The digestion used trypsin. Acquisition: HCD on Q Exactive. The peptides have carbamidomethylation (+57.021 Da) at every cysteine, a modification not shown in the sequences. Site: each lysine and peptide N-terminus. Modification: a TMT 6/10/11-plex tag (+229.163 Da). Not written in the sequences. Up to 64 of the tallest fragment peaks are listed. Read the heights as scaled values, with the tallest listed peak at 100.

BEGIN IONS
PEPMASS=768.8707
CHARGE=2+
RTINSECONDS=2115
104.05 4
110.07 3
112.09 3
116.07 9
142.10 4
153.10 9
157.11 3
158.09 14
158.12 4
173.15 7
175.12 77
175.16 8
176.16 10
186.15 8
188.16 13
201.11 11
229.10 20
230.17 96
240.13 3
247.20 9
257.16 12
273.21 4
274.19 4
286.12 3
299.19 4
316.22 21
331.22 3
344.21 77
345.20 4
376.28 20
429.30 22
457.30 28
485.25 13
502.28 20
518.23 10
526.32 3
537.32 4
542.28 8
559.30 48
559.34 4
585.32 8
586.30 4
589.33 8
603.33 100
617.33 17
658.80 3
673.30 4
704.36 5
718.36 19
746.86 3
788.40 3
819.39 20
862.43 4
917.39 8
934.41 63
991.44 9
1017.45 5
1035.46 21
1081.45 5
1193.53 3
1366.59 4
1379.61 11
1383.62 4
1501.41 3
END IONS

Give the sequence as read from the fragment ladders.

A neutral mass of 1535.727 Da follows from the precursor at m/z 768.8707 with charge 2+.

Start at 19.018 (water plus a proton) and follow the y series from the C-terminus:
y1 175.12: +156.10 = R
y2 274.19: +99.07 = V
y4 502.28: +228.09 = maybe M + P, or N + N; order not shown
y5 603.33: +101.05 = T
y6 718.36: +115.03 = D
y(n) 1193.53: +475.17 = an unread stretch
From the end of the y ladder to the whole peptide (MH+): 343.20 = N with the terminal +229.16

b-ion series, N-terminus onward, starting at 1.007 (a proton):
b1 344.21: +343.20 = N with the terminal +229.16
b2 457.30: +113.09 = L/I
b3 617.33: +160.03 = C(+57.02)
b4 704.36: +87.03 = S
b5 819.39: +115.03 = D
b6 934.41: +115.02 = D
b7 1035.46: +101.05 = T

Together the steps give NLCSDDT[gap 228.09]VR, with each open stretch written as its mass. Each L may be isoleucine.

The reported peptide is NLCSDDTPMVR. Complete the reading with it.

- PM: calculated 228.093, observed 228.09
The peptide's calculated mass is 1535.728 Da.

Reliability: 99%
Ion assignments:
imm M: 104.05
imm R-NH3: 112.09
y1-H2O: 157.11
y1-NH3: 158.09
y1: 175.12
int PM-CO: 201.11
int PM: 229.10
intact tag: 230.17
y2-NH3: 257.16
y2: 274.19
a1: 316.22
b1: 344.21
a2: 429.30
b2: 457.30
y4-NH3: 485.25
y4: 502.28
y5-H2O: 585.32
y5-NH3: 586.30
a3: 589.33
y5: 603.33
b3: 617.33
b4: 704.36
y6: 718.36
b5: 819.39
b6-NH3: 917.39
b6: 934.41
b7-H2O: 1017.45
b7: 1035.46
y10: 1193.53